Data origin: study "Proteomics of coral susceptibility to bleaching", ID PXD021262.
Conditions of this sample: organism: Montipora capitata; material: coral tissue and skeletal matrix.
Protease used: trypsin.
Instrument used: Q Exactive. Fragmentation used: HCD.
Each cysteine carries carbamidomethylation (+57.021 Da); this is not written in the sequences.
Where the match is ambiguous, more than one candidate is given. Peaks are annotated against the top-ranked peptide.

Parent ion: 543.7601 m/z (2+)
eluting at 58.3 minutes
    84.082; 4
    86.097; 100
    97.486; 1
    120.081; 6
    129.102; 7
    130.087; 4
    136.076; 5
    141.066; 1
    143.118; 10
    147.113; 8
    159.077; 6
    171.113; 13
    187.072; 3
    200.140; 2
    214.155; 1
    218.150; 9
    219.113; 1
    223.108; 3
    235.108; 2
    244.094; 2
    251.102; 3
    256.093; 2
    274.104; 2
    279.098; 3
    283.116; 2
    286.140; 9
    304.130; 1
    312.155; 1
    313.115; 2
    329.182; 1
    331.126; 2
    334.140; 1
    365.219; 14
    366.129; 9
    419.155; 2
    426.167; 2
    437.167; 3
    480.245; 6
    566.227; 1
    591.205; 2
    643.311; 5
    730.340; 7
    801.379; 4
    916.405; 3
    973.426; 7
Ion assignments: 147.113 (y1); 218.150 (y2); 365.219 (y3); 480.245 (y4); 643.311 (y5); 730.340 (y6); 801.379 (y7); 916.405 (y8); 973.426 (y9); 171.113 (b2); 286.140 (b3); 129.102 (y1-H2O); 130.087 (y1-NH3); 200.140 (y2-H2O); 143.118 (a2); 141.066 (AS-H2O internal); 159.077 (AS internal); 187.072 (DA internal); 219.113 (FA internal); 223.108 (SY-CO internal); 244.094 (GDA internal); 251.102 (SY internal); 256.093 (DAS-H2O internal); 274.104 (DAS internal); 279.098 (YN[+0.9840] internal); 331.126 (GDAS internal); 334.140 (N[+0.9840]FA internal); 366.129 (SYN[+0.9840] internal); 426.167 (YN[+0.9840]F internal); 437.167 (DASY internal); 84.082 (immonium K-NH3); 86.097 (immonium L/I); 120.081 (immonium F); 136.076 (immonium Y)
Candidate peptides: {"LGDASYN[+0.9840]FAK": "99%"}
Formula: C49H71N11O17
Calculated mass: 1085.5029 Da
Precursor error: +2.5 ppm
Matched intensity: 94%
Cleavages seen: 9 of 9
Observed mass: 1085.506 Da